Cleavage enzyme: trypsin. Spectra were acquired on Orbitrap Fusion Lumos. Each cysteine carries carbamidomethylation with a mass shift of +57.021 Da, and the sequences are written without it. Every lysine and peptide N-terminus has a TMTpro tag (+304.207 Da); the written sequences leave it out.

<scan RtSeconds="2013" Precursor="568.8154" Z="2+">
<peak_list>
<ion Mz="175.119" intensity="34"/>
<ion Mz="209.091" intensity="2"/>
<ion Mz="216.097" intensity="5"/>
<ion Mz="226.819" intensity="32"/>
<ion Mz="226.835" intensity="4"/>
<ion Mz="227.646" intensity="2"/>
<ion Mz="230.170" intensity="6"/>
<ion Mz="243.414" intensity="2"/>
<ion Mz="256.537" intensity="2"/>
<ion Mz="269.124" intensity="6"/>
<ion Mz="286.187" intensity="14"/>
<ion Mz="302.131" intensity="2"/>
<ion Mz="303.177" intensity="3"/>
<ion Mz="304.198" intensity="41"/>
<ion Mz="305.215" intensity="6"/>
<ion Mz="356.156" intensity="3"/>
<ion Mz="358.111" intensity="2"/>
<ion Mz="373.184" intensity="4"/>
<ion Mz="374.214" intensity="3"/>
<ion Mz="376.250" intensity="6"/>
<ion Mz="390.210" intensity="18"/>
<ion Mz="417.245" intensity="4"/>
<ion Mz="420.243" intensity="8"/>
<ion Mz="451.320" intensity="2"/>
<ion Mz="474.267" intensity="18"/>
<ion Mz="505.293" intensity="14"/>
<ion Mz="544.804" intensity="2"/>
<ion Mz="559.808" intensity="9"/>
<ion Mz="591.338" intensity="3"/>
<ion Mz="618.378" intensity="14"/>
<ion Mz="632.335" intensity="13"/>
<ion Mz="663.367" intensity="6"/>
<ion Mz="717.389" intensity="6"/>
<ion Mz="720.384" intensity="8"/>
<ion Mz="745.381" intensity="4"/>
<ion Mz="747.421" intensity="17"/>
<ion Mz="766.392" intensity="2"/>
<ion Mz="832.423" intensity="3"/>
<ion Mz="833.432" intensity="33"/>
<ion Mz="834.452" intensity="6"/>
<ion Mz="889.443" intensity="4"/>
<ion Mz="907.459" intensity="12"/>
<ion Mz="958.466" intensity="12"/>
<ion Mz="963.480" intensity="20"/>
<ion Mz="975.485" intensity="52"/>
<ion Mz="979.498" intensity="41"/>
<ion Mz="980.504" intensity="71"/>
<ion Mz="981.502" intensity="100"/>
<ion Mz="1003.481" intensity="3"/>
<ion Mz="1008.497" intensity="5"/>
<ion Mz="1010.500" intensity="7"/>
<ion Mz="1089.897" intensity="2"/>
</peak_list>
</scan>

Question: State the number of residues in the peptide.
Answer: 7 residues long.

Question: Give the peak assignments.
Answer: y1 +R (175.119), y2 +Q (303.177), y3 +S (390.210), y5 +LE (632.335), b1 +A (376.250), b2 +E (505.293), b3 +L (618.378), b4 +E (747.421), b5 +S (834.452), y3-NH3 (373.184), precursor-H2O^2 (559.808), cleaved tag (305.215)

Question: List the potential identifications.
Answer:
#1 AELESQR	0.99

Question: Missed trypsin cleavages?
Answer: Count: 0.

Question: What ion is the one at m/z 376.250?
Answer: m/z 376.250 is assigned as b1, that is, the first residue (A), charge 1+.